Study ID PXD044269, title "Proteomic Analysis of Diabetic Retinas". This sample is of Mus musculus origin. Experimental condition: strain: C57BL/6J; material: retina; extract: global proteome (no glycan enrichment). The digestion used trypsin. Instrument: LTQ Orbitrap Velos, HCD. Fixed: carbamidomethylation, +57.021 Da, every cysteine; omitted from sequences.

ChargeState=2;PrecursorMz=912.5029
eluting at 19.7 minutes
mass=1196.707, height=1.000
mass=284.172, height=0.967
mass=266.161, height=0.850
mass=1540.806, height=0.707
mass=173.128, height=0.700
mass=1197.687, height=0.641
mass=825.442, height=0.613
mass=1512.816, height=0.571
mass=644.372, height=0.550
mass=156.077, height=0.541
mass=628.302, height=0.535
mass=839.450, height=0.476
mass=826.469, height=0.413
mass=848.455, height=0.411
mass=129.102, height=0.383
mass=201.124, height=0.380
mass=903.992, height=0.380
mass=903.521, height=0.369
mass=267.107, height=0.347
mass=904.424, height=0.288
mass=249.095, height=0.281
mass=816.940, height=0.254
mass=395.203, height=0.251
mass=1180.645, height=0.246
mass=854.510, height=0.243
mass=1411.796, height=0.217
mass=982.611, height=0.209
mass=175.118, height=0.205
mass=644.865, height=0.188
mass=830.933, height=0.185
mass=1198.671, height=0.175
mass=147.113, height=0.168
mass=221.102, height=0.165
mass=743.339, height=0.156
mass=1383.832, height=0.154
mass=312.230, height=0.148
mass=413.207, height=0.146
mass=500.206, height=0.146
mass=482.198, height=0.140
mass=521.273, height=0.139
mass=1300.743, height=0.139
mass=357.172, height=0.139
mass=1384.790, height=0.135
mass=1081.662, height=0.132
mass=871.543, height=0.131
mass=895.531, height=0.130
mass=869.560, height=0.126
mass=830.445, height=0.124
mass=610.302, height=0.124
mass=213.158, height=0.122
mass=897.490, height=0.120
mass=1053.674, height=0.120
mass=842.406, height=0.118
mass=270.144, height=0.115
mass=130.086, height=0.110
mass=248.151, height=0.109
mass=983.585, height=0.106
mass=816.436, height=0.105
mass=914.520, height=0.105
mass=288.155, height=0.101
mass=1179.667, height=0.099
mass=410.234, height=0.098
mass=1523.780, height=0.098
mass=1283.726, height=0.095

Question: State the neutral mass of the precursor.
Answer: That works out to 1822.991 Da: (m/z − 1.00728) × 2.

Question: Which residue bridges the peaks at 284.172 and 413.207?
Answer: The residue matching the gap of 129.035 is glutamate (E), residue mass 129.043.

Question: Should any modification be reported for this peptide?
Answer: None to report.

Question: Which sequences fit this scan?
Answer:
#1 SLSSLRPIKVDSQEHK - confident

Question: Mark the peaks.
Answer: y1-H2O = 129.10 | y1-NH3 = 130.09 | y1 = 147.11 | a2 = 173.13 | b2 = 201.12 | y2-H2O = 266.16 | int. EH = 267.11 | b3-H2O = 270.14 | y2 = 284.17 | b3 = 288.16 | b4-H2O = 357.17 | y3-H2O = 395.20 | y3 = 413.21 | int. SQEH = 482.20 | y5-H2O = 610.30 | y5 = 628.30 | b6 = 644.37 | y6 = 743.34 | b15-H2O++ = 830.45 | b15-NH3++ = 830.93 | b15++ = 839.45 | y7 = 842.41 | b8 = 854.51 | p-NH3++ = 903.99 | b9 = 982.61 | a10 = 1053.67 | b10 = 1081.66 | b11-NH3 = 1179.67 | y10 = 1180.65 | b11 = 1196.71 | b12 = 1283.73 | b13 = 1411.80 | b14-NH3 = 1523.78 | b14 = 1540.81

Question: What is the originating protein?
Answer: Beta-crystallin B2 (Crybb2, P62696), residues 93 to 108.

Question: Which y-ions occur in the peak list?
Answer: y1, y2, y3, y5, y6, y7 and y10.

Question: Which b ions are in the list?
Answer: b2, b3, b6, b8, b9, b10, b11, b12, b13, b14 and b15.